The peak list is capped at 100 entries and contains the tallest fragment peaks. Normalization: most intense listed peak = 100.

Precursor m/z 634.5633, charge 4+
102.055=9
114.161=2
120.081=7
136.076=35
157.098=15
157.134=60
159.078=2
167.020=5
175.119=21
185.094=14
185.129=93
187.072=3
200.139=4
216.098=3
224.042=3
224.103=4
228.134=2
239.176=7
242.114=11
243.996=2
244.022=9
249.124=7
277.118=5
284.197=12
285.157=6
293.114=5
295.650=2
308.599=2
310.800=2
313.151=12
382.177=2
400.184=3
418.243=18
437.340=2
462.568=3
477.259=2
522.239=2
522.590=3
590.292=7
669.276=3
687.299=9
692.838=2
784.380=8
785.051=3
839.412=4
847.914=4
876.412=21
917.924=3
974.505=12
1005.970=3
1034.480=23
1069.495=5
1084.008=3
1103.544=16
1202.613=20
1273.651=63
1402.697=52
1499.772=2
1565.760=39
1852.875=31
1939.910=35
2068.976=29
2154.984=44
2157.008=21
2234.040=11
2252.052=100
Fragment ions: [(102.06, "imm. E"), (136.08, "imm. Y"), (157.10, "int(PS-CO)"), (157.13, "a2"), (159.08, "int(AS)"), (175.12, "y1"), (185.09, "int(PS)"), (185.13, "b2"), (187.07, "int(GE)"), (216.10, "int(SGA)"), (224.10, "int(PSG-H2O)"), (242.11, "int(PSG)"), (284.20, "b3"), (293.11, "int(EY)"), (295.65, "y5++"), (313.15, "int(PSGA)"), (400.18, "int(PSGAS)"), (418.24, "y3"), (522.59, "y13+++"), (590.29, "y5"), (687.30, "y6-H2O"), (692.84, "y12-H2O++"), (784.38, "y22+++"), (847.91, "y14++"), (876.41, "y15++"), (917.92, "y16-H2O++"), (974.51, "y8"), (1005.97, "y18++"), (1034.48, "y19++"), (1069.50, "y20-NH3++"), (1103.54, "y9"), (1202.61, "y10"), (1273.65, "y11"), (1402.70, "y12"), (1565.76, "y13"), (1852.88, "y16"), (1939.91, "y17"), (2154.98, "y20"), (2234.04, "y21-H2O"), (2252.05, "y21")]
Sequence: ALVPSGASTGEYEAVELRDGDKDR
Confidence: 99%
PTMs: none
Elemental formula: C106H171N31O41
Precursor mass error: -0.3 ppm
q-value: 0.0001
Protein: Enolase (eno, P37869)
Residues: 35-58
Species: Bacillus subtilis
Neutral mass: 2534.224 Da

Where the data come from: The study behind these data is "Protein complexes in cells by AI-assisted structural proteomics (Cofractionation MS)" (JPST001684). The specimen is from Bacillus subtilis subsp. subtilis str. 168. Digested with trypsin. The experiment used Q Exactive as its mass spectrometer.